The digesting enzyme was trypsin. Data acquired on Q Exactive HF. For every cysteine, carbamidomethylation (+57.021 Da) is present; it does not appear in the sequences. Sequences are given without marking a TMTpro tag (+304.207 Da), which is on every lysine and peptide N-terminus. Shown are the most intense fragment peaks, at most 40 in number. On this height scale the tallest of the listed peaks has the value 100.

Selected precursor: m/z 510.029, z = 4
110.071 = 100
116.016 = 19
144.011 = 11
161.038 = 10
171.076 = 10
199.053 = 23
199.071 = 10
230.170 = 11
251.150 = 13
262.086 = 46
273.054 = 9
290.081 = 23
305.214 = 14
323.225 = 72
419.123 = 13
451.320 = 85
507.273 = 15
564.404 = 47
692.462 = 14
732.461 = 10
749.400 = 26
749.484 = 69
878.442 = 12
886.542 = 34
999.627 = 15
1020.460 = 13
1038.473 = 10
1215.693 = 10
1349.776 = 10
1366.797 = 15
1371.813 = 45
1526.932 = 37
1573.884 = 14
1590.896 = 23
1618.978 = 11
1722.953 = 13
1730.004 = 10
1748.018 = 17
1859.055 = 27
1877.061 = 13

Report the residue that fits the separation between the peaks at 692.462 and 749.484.
It works out to 57.022, which fits glycine (G) (residue mass 57.021).

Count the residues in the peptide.
12 residues in total.

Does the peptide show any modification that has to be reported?
No, none to report.

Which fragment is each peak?
110.07 imm(H) | 251.15 LH internal | 305.21 cleaved tag | 451.32 y1+ | 564.40 y2+ | 692.46 y3+ | 732.46 y4-NH3+ | 749.48 y4+ | 886.54 y5+ | 999.63 y6+ | 1020.46 b6-H2O+ | 1038.47 b6+

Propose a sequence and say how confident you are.
CEELSDLHGQLK
Estimated probability: 99%

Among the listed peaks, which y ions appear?
y1, y2, y3, y4, y5 and y6.

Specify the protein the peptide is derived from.
Ribosome-binding protein 1 (Rrbp1, F1M853), residues 983 to 994.

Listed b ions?
b6.

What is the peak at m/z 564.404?
At m/z 564.404: y2+, corresponding to the last 2 residues (LK), charge 1+.